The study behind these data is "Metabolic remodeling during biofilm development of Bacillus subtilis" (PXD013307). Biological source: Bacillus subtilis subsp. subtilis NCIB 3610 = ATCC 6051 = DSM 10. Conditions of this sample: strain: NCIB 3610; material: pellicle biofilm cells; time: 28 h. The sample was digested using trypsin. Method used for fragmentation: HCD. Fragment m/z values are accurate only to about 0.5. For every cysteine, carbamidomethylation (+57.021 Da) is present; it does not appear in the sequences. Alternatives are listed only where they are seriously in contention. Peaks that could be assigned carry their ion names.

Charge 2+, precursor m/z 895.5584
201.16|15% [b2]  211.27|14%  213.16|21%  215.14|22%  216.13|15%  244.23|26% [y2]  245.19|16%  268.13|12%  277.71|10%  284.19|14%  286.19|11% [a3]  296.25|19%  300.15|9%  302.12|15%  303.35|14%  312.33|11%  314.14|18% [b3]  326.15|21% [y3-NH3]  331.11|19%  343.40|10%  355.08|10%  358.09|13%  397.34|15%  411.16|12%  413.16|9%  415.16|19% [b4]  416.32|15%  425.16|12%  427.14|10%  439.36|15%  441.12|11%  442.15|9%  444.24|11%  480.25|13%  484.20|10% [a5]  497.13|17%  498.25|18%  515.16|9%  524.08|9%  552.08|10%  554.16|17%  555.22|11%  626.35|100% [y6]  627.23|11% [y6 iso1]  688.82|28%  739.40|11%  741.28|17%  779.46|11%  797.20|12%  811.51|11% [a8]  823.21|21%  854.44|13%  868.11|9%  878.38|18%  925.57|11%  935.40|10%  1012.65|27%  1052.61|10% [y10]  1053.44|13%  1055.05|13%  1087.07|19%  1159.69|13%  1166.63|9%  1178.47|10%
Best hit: LSITPLLTEPVVLAVPK (0.90)
Chemical formula: C85H148N18O23; Calculated monoisotopic mass: 1789.0965 Da; Bonds covered: 6 of 16; From protein: Uncharacterized HTH-type transcriptional regulator YcgK (ycgK, P94387); Protein positions: 155-171; Protein's organism: Bacillus subtilis; Order taken from the database: L1-S2, P5-L7, T8-V11, V12-V15, P16-K17